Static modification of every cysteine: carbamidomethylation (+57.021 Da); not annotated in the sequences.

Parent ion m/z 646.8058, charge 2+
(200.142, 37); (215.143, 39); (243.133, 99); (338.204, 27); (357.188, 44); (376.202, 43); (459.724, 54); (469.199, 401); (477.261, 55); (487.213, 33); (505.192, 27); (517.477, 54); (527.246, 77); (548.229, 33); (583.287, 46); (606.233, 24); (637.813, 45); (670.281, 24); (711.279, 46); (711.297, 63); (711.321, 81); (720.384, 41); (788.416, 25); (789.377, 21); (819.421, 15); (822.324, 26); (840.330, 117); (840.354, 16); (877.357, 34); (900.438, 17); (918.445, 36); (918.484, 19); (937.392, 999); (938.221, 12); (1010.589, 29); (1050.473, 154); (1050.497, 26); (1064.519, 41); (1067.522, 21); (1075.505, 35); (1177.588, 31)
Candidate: EILPEYDEER (0.99)
Molecular formula: C56H85N13O22
Calculated mass: 1291.5932 Da
Error: +3.0 ppm
Bond coverage: 5 of 9
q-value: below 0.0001
Measured neutral mass: 1291.597 Da
Order taken from the database: E1-I2, D7-R10
Fragment ions:
(200.142, 37) unassigned; (215.143, 39) a2; (243.133, 99) b2; (338.204, 27) b3-H2O; (357.188, 44) unassigned; (376.202, 43) unassigned; (459.724, 54) unassigned; (469.199, 401) y7^2; (477.261, 55) unassigned; (487.213, 33) unassigned; (505.192, 27) internal PEYD; (517.477, 54) unassigned; (527.246, 77) unassigned; (548.229, 33) y4; (583.287, 46) unassigned; (606.233, 24) unassigned; (637.813, 45) unassigned; (670.281, 24) unassigned; (711.279, 46) unassigned; (711.297, 63) y5; (711.321, 81) unassigned; (720.384, 41) unassigned; (788.416, 25) unassigned; (789.377, 21) unassigned; (819.421, 15) unassigned; (822.324, 26) y6-H2O; (840.330, 117) y6; (840.354, 16) unassigned; (877.357, 34) unassigned; (900.438, 17) unassigned; (918.445, 36) unassigned; (918.484, 19) unassigned; (937.392, 999) y7; (938.221, 12) unassigned; (1010.589, 29) unassigned; (1050.473, 154) y8; (1050.497, 26) unassigned; (1064.519, 41) unassigned; (1067.522, 21) unassigned; (1075.505, 35) unassigned; (1177.588, 31) unassigned

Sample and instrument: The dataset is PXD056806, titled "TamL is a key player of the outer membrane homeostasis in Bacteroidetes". The specimen is from Flavobacterium johnsoniae. Sample details: medium: CYE medium. Proteins were cut into peptides with trypsin. For these measurements the instrument was timsTOF Pro.